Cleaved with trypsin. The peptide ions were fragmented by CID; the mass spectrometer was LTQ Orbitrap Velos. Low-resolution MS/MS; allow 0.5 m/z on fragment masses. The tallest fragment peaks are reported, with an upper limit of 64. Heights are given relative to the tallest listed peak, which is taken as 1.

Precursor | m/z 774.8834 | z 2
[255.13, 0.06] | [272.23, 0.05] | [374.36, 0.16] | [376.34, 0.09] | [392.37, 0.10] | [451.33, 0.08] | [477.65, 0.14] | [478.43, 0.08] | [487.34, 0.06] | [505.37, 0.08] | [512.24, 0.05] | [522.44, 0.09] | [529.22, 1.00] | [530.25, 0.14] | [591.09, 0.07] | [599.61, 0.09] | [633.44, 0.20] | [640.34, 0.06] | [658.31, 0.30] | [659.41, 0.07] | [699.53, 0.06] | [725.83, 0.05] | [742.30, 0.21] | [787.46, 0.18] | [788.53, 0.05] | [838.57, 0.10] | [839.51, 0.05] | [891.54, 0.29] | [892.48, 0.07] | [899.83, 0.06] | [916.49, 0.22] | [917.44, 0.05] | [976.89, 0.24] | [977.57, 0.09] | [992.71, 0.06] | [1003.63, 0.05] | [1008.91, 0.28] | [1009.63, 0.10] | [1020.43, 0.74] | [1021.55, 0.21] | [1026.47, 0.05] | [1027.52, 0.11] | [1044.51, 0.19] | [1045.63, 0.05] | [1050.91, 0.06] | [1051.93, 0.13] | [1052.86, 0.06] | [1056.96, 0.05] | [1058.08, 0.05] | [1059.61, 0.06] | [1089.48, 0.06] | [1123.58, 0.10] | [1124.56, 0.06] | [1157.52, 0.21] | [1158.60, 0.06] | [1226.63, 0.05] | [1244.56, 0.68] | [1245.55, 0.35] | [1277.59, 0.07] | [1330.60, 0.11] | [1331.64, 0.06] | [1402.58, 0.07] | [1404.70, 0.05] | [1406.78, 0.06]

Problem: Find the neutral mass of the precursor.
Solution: 1547.752 Da, calculated as (m/z − 1.00728) × 2.

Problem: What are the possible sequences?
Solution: (+304.21)-SLQEEEPC(+57.02)PR [high, 99%]

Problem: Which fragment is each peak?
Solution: 272.23 -> y2; 529.22 -> y4; 658.31 -> y5; 787.46 -> y6; 916.49 -> y7; 1044.51 -> y8; 1157.52 -> y9; 392.37 -> b1; 505.37 -> b2; 633.44 -> b3; 891.54 -> b5; 1020.43 -> b6; 1277.59 -> b8; 255.13 -> y2-NH3; 512.24 -> y4-NH3; 640.34 -> y5-H2O; 1026.47 -> y8-H2O; 1027.52 -> y8-NH3; 487.34 -> b2-H2O; 1003.63 -> b6-NH3; 530.25 -> y4+i; 659.41 -> y5+i; 788.53 -> y6+i; 892.48 -> b5+i; 917.44 -> y7+i; 1021.55 -> b6+i; 1045.63 -> y8+i; 1158.60 -> y9+i

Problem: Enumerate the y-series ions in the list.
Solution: y2, y4, y5, y6, y7, y8 and y9.